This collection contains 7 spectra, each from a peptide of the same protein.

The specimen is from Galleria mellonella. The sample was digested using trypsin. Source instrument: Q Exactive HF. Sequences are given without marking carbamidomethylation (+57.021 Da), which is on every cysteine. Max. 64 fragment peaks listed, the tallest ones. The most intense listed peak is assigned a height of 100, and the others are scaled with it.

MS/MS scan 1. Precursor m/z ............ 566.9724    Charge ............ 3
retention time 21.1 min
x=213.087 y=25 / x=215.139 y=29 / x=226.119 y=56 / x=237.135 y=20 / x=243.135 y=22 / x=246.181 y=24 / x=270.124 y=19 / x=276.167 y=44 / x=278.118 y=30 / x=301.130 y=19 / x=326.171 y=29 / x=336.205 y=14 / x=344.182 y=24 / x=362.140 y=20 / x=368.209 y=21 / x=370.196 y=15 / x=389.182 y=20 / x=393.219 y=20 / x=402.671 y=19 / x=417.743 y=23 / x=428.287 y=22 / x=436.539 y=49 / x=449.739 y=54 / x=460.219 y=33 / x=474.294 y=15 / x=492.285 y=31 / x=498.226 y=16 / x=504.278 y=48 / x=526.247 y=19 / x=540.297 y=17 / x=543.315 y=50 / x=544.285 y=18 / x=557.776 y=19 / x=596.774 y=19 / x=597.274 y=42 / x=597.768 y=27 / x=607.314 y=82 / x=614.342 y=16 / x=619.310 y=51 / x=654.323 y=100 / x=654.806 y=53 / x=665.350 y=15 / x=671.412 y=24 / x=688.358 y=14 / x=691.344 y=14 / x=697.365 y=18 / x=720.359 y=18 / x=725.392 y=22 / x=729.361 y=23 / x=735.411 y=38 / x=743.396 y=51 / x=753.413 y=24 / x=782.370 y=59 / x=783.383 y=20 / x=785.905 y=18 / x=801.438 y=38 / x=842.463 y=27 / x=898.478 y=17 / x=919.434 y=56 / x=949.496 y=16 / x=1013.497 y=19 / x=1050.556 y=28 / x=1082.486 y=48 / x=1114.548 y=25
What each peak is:
  246.18 y2 +VK
  393.22 y3 +M(ox)
  492.29 y4 +V
  607.31 y5 +D
  735.41 y6 +K
  368.21 y6^2+
  898.48 y7 +Y
  449.74 y7^2+
  1013.50 y8 +D
  1114.55 y9 +T
  557.78 y9^2+
  729.36 y12^2+ +ETI
  785.91 y13^2+ +I
  801.44 b7
  428.29 y4-CH4SO
  543.32 y5-CH4SO
  671.41 y6-CH4SO
  417.74 y7-CH4SO^2+
  949.50 y8-CH4SO
  697.37 y12-CH4SO^2+
  720.36 y12-H2O^2+
  326.17 int. IET-H2O
  344.18 int. IET
  362.14 int. DVM(ox)
Best hit: KIETITDYKDVM(ox)VK
Chance of being right: 99%

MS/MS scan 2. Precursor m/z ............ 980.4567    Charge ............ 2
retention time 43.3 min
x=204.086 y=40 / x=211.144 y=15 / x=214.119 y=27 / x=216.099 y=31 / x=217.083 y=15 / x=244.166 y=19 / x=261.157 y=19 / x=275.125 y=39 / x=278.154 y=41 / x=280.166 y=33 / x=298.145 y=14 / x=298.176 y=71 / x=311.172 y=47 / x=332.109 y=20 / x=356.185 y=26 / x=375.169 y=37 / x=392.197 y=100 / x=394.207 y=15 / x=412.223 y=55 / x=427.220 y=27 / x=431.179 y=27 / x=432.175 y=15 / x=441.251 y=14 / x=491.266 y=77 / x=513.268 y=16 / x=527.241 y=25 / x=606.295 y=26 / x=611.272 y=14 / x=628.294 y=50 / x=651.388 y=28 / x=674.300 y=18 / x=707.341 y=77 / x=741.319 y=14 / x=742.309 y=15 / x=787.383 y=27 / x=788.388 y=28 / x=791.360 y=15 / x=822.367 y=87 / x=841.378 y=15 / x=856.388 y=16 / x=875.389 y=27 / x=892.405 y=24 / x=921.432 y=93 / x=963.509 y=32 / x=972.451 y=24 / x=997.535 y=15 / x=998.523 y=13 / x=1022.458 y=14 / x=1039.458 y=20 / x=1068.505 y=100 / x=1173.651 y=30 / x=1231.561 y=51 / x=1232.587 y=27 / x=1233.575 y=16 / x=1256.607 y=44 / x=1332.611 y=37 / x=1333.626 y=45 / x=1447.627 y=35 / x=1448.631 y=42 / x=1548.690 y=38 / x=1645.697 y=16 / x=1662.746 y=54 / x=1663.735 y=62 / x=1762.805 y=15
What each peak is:
  278.15 y2 +MK
  392.20 y3 +N
  491.27 y4 +V
  606.30 y5 +D
  707.34 y6 +T
  822.37 y7 +D
  921.43 y8 +V
  1068.51 y9 +F
  1231.56 y10 +Y
  1332.61 y11 +T
  1447.63 y12 +D
  1548.69 y13 +T
  1662.75 y14 +N
  298.18 b3 +TPV
  412.22 b4 +N
  513.27 b5 +T
  628.29 b6 +D
  892.41 b8 +TY
  1039.46 b9 +F
  375.17 y3-NH3
  1645.70 y14-NH3
  280.17 b3-H2O
  394.21 b4-H2O
  611.27 b6-NH3
  875.39 b8-NH3
  1022.46 b9-NH3
  214.12 int. VN
  216.10 int. NT
  217.08 int. TD
  311.17 int. PVN
  332.11 int. DTD
  431.18 int. VDTD
  432.18 int. NTDT
  1333.63 y11 13C
  1448.63 y12 13C
Best hit: TPVNTDTYFVDTDVNMK
Chance of being right: 99%

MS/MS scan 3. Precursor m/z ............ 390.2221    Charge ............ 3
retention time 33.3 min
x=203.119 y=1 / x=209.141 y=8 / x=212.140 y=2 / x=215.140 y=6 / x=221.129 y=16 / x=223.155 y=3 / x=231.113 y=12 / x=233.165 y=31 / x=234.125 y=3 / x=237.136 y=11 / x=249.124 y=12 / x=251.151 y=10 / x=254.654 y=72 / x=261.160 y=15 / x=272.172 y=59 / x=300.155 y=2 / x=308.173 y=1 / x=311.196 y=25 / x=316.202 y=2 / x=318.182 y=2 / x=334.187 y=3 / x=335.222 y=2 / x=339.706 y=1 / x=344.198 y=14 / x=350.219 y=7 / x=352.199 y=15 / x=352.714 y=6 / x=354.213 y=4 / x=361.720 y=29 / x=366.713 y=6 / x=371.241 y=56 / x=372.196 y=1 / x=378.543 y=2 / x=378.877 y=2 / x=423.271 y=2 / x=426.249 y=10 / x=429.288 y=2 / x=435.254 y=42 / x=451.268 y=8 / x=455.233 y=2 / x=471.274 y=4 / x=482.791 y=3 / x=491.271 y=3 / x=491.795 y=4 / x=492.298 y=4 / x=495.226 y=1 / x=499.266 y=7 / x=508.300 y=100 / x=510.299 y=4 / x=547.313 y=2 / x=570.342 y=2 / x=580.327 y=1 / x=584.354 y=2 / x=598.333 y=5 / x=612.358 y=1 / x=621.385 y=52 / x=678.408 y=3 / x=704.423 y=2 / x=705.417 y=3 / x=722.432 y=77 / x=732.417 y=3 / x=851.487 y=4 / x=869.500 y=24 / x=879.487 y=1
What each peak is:
  272.17 y2 +PR
  371.24 y3 +V
  508.30 y4 +H
  254.65 y4^2+
  621.39 y5 +L
  311.20 y5^2+
  722.43 y6 +T
  361.72 y6^2+
  869.50 y7 +F
  435.25 y7^2+
  491.80 y8^2+ +I
  300.16 b3 +GEI
  354.21 y3-NH3
  491.27 y4-NH3
  704.42 y6-H2O
  352.71 y6-H2O^2+
  851.49 y7-H2O
  426.25 y7-H2O^2+
  482.79 y8-H2O^2+
  547.31 y9-H2O^2+
  209.14 int. HV-CO
  215.14 int. TL
  221.13 int. FT-CO
  223.16 int. LH-CO
  231.11 int. FT-H2O
  233.17 int. IF-CO
  237.14 int. HV
  249.12 int. FT
  251.15 int. LH
  261.16 int. IF
  334.19 int. HVP
  350.22 int. LHV
  352.20 int. TLH
  451.27 int. TLHV
  499.27 int. FTLH
  492.30 y8^2+ 13C
Best hit: GEIFTLHVPR
Chance of being right: 99%

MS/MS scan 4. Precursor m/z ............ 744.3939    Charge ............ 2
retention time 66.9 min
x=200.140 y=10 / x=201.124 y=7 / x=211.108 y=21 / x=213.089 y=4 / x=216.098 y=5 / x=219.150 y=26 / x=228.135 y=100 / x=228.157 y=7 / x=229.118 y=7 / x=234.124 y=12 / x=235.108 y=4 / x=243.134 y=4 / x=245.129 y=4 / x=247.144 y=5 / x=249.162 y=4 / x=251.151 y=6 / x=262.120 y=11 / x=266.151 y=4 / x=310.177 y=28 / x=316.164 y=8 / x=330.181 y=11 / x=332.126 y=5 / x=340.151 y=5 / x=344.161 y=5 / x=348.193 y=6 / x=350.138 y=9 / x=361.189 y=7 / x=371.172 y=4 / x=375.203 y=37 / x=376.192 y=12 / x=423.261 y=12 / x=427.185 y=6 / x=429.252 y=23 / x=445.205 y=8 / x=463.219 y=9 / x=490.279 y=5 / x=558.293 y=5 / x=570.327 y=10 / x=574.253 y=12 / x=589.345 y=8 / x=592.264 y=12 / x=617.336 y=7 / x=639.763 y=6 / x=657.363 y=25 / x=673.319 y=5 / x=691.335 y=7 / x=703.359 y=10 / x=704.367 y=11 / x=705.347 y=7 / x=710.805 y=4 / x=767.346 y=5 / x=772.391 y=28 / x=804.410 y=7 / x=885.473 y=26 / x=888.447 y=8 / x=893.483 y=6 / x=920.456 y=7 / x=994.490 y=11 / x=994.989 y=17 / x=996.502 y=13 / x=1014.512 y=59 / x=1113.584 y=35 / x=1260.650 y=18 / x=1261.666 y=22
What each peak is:
  310.18 y2 +YK
  423.26 y3 +L
  570.33 y4 +F
  657.36 y5 +S
  772.39 y6 +D
  885.47 y7 +I
  1014.51 y8 +E
  1113.58 y9 +V
  1260.65 y10 +F
  228.14 b2 +LN
  375.20 b3 +F
  996.50 y8-H2O
  211.11 b2-NH3
  200.14 a2
  201.12 int. VE-CO
  219.15 int. FV-CO
  229.12 int. VE
  234.12 int. NF-CO
  235.11 int. SF
  243.13 int. EI
  247.14 int. FV
  262.12 int. NF
  330.18 int. SFL-H2O
  332.13 int. DSF-H2O
  348.19 int. SFL
  350.14 int. DSF
  361.19 int. NFV
  463.22 int. IDSF
Best hit: LNFVEIDSFLYK
Chance of being right: 99%

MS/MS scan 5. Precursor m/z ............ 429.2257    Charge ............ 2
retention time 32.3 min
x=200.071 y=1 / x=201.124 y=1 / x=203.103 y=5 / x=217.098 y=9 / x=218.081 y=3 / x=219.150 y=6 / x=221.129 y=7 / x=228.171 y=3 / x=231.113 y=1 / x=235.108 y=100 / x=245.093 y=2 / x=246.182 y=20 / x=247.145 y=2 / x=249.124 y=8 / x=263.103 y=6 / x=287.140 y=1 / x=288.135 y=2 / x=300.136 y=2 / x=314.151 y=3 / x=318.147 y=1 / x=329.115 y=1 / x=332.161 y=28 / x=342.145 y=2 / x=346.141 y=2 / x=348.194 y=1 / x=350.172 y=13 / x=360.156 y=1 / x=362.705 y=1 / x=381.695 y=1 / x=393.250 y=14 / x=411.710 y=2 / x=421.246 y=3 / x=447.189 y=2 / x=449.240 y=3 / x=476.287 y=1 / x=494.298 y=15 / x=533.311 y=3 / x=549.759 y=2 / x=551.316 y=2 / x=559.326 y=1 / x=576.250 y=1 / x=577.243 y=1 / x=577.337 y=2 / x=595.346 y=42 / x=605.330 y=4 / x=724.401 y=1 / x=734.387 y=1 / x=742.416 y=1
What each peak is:
  246.18 y2 +VK
  393.25 y3 +F
  494.30 y4 +T
  595.35 y5 +T
  742.42 y6 +F
  263.10 b2 +DF
  228.17 y2-H2O
  476.29 y4-H2O
  577.34 y5-H2O
  724.40 y6-H2O
  362.71 y6-H2O^2+
  245.09 b2-H2O
  346.14 b3-H2O
  447.19 b4-H2O
  235.11 a2
  203.10 int. TT
  219.15 int. FV-CO
  221.13 int. FT-CO
  231.11 int. FT-H2O
  247.15 int. FV
  249.12 int. FT
  332.16 int. FTT-H2O
  348.19 int. TFV
  350.17 int. FTT
  449.24 int. TTFV
Best hit: DFTTFVK
Chance of being right: 99%

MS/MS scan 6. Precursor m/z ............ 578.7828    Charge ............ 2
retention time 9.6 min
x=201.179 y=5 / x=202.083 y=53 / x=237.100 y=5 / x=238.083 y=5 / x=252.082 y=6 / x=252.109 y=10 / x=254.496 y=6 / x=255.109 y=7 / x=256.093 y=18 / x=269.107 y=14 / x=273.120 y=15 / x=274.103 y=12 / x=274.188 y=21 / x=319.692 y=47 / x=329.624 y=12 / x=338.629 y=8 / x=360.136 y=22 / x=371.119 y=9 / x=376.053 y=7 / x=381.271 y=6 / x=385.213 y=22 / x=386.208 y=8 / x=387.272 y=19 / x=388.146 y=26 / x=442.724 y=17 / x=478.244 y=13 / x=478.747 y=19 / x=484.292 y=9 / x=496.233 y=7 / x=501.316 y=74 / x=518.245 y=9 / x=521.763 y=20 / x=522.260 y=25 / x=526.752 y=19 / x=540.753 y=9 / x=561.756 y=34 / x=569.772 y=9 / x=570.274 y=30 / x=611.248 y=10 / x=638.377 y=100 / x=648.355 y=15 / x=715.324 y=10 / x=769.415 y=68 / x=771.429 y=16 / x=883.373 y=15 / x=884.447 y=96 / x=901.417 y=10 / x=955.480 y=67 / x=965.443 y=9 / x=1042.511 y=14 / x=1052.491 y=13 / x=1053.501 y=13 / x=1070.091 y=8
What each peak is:
  274.19 y2 +VR
  387.27 y3 +L
  501.32 y4 +N
  638.38 y5 +H
  319.69 y5^2+
  769.42 y6 +M
  385.21 y6^2+
  884.45 y7 +D
  442.72 y7^2+
  955.48 y8 +A
  478.24 y8^2+
  1042.51 y9 +S
  521.76 y9^2+
  202.08 b2 +NS
  273.12 b3 +A
  388.15 b4 +D
  883.37 b8
  484.29 y4-NH3
  255.11 b3-H2O
  256.09 b3-NH3
  371.12 b4-NH3
  569.77 p-H2O^2+
  570.27 p-NH3^2+
  252.11 int. HN
  269.11 int. MH
  274.10 int. SAD
  496.23 int. MHNL
  522.26 y9^2+ 13C
Best hit: NSADMHNLVR
Chance of being right: 99%

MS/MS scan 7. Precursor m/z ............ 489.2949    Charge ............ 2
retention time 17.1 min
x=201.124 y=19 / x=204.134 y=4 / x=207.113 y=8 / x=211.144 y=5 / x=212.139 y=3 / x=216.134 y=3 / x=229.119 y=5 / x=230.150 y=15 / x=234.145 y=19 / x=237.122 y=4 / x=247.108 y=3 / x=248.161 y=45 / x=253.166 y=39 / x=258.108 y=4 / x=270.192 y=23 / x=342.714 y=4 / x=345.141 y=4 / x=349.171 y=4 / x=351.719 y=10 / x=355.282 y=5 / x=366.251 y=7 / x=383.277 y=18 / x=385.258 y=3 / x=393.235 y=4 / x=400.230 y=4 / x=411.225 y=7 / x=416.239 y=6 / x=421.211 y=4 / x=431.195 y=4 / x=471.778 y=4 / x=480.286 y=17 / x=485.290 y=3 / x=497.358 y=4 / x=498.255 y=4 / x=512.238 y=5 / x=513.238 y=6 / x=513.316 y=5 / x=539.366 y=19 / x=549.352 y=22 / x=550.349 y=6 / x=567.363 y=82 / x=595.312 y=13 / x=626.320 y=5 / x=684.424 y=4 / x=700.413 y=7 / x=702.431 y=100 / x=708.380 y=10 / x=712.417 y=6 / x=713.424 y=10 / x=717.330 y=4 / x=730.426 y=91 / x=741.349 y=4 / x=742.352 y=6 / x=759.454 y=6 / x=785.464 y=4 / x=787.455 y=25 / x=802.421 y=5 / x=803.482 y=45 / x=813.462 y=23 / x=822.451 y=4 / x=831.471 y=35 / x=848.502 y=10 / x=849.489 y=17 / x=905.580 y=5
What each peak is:
  248.16 y2 +TK
  411.23 y3 +Y
  498.26 y4 +S
  595.31 y5 +P
  270.19 b2 +LR
  383.28 b3 +L
  567.36 b5 +PS
  730.43 b6 +Y
  831.47 b7 +T
  416.24 b7^2+
  230.15 y2-H2O
  253.17 b2-NH3
  366.25 b3-NH3
  549.35 b5-H2O
  712.42 b6-H2O
  813.46 b7-H2O
  355.28 a3
  539.37 a5
  702.43 a6
  803.48 a7
  480.29 p-H2O^2+
  211.14 int. LP
Best hit: LRLPSYTK
Chance of being right: 99%

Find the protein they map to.
Basic juvenile hormone-suppressible protein 2-like (LOC113516016, A0A6J1WMG8).

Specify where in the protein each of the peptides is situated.
GEIFTLHVPR (89-98), DFTTFVK (115-121), LRLPSYTK (447-454), LNFVEIDSFLYK (553-564), NSADMHNLVR (575-584), KIETITDYKDVMVK (595-608), TPVNTDTYFVDTDVNMK (726-742).

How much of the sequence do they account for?
In residues: 78 of 754, or 10%.